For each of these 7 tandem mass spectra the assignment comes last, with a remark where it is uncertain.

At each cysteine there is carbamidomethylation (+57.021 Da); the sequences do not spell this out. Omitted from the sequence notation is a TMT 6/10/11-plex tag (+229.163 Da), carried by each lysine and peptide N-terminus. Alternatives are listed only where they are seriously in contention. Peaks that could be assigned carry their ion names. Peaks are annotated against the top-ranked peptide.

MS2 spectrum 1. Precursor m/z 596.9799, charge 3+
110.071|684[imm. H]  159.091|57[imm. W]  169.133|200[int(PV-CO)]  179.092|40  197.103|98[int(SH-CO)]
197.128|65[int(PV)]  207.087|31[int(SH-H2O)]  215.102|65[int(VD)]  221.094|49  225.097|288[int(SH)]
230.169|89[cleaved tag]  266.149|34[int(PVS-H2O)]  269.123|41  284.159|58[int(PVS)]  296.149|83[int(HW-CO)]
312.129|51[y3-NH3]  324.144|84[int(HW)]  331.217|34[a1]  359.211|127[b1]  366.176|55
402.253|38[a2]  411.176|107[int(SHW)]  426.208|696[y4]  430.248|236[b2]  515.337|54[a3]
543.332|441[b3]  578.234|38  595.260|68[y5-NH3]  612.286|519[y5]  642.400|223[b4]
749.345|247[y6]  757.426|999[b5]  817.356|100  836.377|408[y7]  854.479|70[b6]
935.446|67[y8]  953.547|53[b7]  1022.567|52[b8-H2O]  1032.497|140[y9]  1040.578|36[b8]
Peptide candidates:
1) EALVDPVSHWPN[Ammonia-loss]GR - medium, 70%

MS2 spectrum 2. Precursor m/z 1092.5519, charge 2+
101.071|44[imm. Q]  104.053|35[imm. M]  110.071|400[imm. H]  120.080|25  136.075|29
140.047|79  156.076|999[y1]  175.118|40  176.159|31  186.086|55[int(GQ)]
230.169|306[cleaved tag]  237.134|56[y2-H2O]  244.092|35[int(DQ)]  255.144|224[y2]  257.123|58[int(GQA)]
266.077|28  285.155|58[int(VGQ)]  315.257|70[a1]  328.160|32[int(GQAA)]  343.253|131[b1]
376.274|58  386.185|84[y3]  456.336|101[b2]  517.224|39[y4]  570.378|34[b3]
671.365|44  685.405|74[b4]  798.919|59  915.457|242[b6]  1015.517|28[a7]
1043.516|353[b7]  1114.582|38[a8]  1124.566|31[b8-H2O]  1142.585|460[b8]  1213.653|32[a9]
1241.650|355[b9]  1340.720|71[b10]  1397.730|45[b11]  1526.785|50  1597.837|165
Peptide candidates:
1) LLNDDDQVVVGQAAMMVH - high, 99%

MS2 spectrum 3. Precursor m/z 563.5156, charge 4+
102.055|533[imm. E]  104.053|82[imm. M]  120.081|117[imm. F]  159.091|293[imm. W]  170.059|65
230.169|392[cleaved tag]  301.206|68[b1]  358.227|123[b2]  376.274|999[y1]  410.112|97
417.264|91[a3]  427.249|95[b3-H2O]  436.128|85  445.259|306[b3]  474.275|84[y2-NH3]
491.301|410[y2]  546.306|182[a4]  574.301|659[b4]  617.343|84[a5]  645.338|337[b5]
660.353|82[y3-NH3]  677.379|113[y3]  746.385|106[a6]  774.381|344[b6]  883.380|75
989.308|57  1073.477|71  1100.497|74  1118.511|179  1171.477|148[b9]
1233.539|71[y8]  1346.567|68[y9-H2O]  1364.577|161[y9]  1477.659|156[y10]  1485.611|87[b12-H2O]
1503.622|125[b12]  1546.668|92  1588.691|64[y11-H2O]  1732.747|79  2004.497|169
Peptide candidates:
1) AGSEAEIMDAFNAWDK, carrying a calcium ion in place of two protons (+37.947 Da) at an undetermined site - fairly high, 90%

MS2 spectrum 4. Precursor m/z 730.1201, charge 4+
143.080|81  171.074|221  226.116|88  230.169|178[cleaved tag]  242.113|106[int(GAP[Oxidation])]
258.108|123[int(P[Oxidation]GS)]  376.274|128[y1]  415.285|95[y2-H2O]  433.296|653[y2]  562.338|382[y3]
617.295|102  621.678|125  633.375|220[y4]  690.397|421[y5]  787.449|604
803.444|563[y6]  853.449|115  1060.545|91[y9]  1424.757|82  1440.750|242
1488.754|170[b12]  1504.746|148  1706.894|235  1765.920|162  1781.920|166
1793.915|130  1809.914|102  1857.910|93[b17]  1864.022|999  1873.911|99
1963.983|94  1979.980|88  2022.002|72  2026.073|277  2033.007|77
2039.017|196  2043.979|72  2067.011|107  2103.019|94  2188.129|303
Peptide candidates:
1) GMVGRP[Oxidation]GRP[Oxidation]GFDGAP[Oxidation]GAP[Oxidation]GSP[Oxidation]GAEGK - very low, 25%

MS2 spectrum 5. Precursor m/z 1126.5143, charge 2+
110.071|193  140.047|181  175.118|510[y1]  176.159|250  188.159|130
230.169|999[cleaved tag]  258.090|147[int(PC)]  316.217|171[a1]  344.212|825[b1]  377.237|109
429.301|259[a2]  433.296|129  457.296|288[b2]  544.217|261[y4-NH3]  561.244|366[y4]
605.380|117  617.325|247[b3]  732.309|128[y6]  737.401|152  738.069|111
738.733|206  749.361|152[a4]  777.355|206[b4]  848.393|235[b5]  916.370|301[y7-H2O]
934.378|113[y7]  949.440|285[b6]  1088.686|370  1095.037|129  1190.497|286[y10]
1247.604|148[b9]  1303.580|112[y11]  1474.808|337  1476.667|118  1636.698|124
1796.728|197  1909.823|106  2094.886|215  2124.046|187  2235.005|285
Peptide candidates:
1) NLCCATIGQAW[Oxidation]GNPCER - fairly high, 90%

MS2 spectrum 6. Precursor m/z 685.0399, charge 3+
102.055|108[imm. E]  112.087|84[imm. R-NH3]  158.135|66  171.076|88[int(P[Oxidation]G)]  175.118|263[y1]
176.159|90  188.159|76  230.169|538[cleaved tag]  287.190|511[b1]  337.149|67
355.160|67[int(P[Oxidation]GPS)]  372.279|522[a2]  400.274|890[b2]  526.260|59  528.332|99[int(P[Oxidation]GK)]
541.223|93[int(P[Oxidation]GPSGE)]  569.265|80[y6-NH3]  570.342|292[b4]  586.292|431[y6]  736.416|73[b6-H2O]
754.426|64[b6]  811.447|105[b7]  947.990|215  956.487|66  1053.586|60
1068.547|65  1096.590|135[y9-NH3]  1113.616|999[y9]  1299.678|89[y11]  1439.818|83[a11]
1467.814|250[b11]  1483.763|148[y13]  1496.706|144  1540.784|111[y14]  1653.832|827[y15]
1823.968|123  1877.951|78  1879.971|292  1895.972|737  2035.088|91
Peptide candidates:
1) GLP[Oxidation]GPSGEP[Oxidation]GKP[Oxidation]GP[Oxidation]AGR - medium, 75%

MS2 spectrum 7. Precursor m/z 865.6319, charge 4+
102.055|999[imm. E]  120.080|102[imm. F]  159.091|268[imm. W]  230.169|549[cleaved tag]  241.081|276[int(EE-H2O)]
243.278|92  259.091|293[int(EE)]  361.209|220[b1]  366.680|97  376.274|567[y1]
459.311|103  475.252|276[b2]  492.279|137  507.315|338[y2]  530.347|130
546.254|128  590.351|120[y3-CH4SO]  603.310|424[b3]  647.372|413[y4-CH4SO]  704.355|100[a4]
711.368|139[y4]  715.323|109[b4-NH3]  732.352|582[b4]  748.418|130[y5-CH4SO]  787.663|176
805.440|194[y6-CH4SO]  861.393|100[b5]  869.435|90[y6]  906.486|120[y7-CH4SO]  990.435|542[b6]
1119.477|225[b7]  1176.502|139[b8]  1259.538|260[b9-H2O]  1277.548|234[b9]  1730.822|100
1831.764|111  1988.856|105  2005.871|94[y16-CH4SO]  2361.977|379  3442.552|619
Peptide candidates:
1) MNQEEEEGTIIDAFNAWDETGTGM[Oxidation]MK with a calcium ion in place of two protons (+37.947 Da); the site is not settled - fairly high, 90%

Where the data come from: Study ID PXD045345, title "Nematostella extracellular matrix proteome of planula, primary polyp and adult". Biological source: Nematostella vectensis. The digestion used trypsin. The instrument in this experiment was Q Exactive.